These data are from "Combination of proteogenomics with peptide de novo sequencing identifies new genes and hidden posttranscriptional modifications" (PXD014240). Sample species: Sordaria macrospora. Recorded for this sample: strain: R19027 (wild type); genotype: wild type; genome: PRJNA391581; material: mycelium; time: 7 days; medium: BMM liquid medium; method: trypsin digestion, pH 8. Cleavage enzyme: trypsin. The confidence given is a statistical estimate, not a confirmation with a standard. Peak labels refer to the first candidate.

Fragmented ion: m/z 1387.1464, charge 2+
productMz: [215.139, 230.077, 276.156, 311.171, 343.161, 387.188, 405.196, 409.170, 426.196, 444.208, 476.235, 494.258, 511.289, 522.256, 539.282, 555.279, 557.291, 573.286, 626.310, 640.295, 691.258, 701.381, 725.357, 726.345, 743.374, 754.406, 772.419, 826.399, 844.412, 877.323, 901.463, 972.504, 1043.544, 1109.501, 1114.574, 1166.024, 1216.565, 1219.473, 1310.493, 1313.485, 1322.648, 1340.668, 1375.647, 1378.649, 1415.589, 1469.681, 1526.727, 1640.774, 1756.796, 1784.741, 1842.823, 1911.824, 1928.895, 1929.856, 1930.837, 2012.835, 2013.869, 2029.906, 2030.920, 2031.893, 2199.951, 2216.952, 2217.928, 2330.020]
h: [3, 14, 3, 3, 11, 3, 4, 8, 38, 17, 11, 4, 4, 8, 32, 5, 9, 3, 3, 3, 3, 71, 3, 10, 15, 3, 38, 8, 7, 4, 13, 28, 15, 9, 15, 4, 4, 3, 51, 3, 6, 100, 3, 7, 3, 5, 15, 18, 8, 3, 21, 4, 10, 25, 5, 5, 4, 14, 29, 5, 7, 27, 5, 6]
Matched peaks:
276.156 y2+ +EK
405.196 y3+ +E
476.235 y4+ +A
701.381 y6+ +PK
772.419 y7+ +A
901.463 y8+ +E
972.504 y9+ +A
1043.544 y10+ +A
1114.574 y11+ +A
1340.668 y13+ +PE
1526.727 y15+ +GE
1640.774 y16+ +N
1842.823 y18+ +SD
1929.856 y19+ +S
2030.920 y20+ +T
230.077 b2+ +DN
343.161 b3+ +L
444.208 b4+ +T
557.291 b5+ +L
743.374 b6+ +W
844.412 b7+ +T
387.188 y3-H2O+
754.406 y7-H2O+
1322.648 y13-H2O+
2013.869 y20-NH3+
2199.951 y21-NH3+
426.196 b4-H2O+
539.282 b5-H2O+
725.357 b6-H2O+
726.345 b6-NH3+
826.399 b7-H2O+
1415.589 b13-H2O+
1784.741 b17-NH3+
215.139 int LT
555.279 int PKAEE
Assignment: DNLTLWTSSDNGEPEAAAEAPKAEEK
Probability: 0.99
Monoisotopic mass: 2772.2726 Da; Precursor error: +2.0 ppm; Matched intensity: 73%; Taxon: Sordaria macrospora; Residues whose order the peaks leave open: D1-N2, S9-D10, G12-E13, P14-E15, P21-K22, E25-K26